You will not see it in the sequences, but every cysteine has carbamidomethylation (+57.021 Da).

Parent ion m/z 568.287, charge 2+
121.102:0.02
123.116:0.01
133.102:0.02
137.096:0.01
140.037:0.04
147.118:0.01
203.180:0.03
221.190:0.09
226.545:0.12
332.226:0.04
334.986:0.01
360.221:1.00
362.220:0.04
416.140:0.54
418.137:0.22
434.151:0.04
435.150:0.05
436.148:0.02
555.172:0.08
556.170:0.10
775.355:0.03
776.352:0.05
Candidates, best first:
1. SRQM[Oxidation]WANVK (prob. 0.45)
Measured neutral mass: 1134.559 Da
What each peak is:
360.221 y3
776.352 b6

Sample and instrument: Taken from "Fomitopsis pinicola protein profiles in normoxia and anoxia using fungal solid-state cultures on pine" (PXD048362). The sample under study is from Fomitopsis pinicola. The digesting enzyme was trypsin. Analysis was carried out on Orbitrap Exploris 480.